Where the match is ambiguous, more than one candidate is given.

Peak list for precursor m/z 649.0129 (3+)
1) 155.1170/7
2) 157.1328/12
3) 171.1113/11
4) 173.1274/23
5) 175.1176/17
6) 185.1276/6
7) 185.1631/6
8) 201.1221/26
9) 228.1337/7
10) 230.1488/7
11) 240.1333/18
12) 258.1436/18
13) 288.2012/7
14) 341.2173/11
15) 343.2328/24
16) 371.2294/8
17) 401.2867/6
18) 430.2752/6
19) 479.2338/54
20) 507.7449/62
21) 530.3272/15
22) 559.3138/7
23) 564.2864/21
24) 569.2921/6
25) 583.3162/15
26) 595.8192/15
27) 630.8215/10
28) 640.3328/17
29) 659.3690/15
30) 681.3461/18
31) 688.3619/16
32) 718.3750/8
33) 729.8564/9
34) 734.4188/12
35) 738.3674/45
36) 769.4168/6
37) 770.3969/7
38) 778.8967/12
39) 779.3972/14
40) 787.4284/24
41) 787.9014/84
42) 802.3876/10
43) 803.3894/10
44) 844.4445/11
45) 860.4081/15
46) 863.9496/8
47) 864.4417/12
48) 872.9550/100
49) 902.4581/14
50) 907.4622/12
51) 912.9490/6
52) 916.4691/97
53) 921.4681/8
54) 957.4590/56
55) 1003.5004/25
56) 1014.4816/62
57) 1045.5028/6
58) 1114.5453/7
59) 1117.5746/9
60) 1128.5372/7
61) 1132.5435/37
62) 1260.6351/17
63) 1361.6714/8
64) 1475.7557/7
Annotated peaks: y1 at 175.1176, y2 at 288.2012, y3 at 401.2867, y4 at 530.3272, y5 at 659.3690, y6 at 787.4284, y7 at 902.4581, y8 at 1003.5004, y9 at 1132.5435, y10 at 1260.6351, y10^2 at 630.8215, y11 at 1361.6714, y11^2 at 681.3461, y12^2 at 738.3674, y13^2 at 787.9014, y14^2 at 844.4445, y15^2 at 872.9550, y16^2 at 916.4691, b2 at 201.1221, b3 at 258.1436, b4 at 371.2294, y6-H2O at 769.4168, y6-NH3 at 770.3969, y12-NH3^2 at 729.8564, y13-H2O^2 at 778.8967, y15-H2O^2 at 863.9496, y15-NH3^2 at 864.4417, y16-H2O^2 at 907.4622, b3-H2O at 240.1333, a2 at 173.1274, a3 at 230.1488, a4 at 343.2328, int GI at 171.1113, y13-H2O^2 13C at 779.3972
Possible sequences: {"LSGIVNTKETDQEELLR": 0.99}
PTMs: none
Monoisotopic mass: 1944.0164 Da
Bonds covered: 16 of 16
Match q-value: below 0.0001
Protein match: Ribose/galactose/methyl galactoside import ATP-binding protein (WMQ36_28050, A0ABV1DI07)
Taxon: Enterocloster hominis
Neutral mass: 1944.017 Da
Order not shown by the fragments: none

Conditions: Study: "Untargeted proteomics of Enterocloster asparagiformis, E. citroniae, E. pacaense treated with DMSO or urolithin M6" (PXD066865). Recorded for this sample: material: cell lysate; treatment: vehicle (DMSO); time: 4 h. Proteins were digested with trypsin. Acquired on Orbitrap Fusion.